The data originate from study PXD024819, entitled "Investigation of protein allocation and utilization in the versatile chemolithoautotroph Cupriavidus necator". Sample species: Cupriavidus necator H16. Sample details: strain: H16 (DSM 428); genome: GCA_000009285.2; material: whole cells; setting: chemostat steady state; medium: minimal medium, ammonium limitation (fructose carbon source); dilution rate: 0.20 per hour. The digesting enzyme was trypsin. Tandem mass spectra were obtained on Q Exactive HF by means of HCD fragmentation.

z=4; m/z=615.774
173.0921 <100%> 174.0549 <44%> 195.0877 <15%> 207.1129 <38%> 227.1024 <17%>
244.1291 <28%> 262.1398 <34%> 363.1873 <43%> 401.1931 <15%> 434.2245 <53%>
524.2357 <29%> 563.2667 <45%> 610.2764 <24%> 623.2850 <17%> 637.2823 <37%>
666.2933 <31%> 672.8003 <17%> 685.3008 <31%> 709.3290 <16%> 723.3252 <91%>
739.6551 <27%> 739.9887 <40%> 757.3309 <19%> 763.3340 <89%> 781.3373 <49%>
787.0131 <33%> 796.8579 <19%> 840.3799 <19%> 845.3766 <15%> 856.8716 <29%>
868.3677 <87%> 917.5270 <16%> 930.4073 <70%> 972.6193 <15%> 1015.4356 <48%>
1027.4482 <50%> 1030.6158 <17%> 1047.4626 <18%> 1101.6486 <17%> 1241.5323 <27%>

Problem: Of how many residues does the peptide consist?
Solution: It has 21 residues.

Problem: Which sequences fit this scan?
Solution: TAAYGHFGREEPEFSW(diox)EATDK
Certainty: 0.90

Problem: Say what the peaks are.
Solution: b2+ = 173.0921 | GH internal = 195.0877 | EP internal = 227.1024 | b3+ = 244.1291 | y2+ = 262.1398 | y3+ = 363.1873 | y4+ = 434.2245 | y5+ = 563.2667 | b11++ = 610.2764 | y16+++ = 666.2933 | y17+++ = 685.3008 | b13++ = 723.3252 | y18+++ = 739.6551 | y18+++ isotope = 739.9887 | y19+++ = 763.3340 | y6+ = 781.3373 | y20+++ = 787.0131 | b14++ = 796.8579 | b15++ = 840.3799 | y14++ = 856.8716 | y7+ = 868.3677 | y15++ = 930.4073 | y8+ = 1015.4356 | y17++ = 1027.4482 | y10+ = 1241.5323

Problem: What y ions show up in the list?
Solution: y2, y3, y4, y5, y6, y7, y8, y10, y14, y15, y16, y17, y18, y19 and y20.

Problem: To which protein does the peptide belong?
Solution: S-adenosylmethionine synthase (metK, Q0KF39), residues 357 to 377.